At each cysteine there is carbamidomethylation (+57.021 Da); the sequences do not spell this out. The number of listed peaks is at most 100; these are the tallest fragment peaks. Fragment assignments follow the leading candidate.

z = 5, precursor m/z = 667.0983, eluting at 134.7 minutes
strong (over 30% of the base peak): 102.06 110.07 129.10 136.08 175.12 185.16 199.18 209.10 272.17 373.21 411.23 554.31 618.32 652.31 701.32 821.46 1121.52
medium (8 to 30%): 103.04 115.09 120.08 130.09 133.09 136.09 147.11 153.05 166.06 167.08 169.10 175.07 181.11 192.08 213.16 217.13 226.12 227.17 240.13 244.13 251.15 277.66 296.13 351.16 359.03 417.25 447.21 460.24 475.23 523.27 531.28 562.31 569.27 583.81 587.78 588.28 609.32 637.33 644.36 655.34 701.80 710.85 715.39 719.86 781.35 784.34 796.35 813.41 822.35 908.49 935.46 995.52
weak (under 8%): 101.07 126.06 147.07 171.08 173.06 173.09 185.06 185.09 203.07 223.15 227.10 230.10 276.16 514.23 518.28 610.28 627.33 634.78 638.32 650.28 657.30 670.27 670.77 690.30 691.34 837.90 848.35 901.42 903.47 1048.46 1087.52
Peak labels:
* 175.12 = y1
* 417.25 = y3
* 554.31 = y4
* 277.66 = y4++
* 821.46 = y7
* 411.23 = y7++
* 908.49 = y8
* 995.52 = y9
* 562.31 = y10++
* 655.34 = y12++
* 719.86 = y13++
* 209.10 = b2
* 296.13 = b3
* 796.35 = b7
* 447.21 = b8++
* 569.27 = b10++
* 710.85 = y13-H2O++
* 1048.46 = y20-H3PO4++
* 650.28 = b6-H2O
* 848.35 = b16-H3PO4++
* 181.11 = a2
* 514.23 = int(PPFGD)
* 101.07 = imm. Q
* 102.06 = imm. E
* 110.07 = imm. H
* 120.08 = imm. F
Proposed peptide: AHSEKDQPPFGDS(+79.97)DDSVEADKSSPGIHLER via the M+1 peak (0.60) or AHSEKDQPPFGDSDDS(+79.97)VEADKSSPGIHLER via the M+1 peak (0.40)
The doubt is over which residue is modified.
From protein: Mediator of DNA damage checkpoint protein 1 (MDC1, Q14676)
Precursor neutral mass: 3330.455 Da (M+1 peak)

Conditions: The sample under study is from Homo sapiens. Recorded for this sample: health: multiple myeloma; strain: AMO-1; extract: phosphopeptide enrichment (Fe3+-IMAC). Proteolytic enzyme: trypsin. Fragmentation: HCD; instrument: Q Exactive Plus.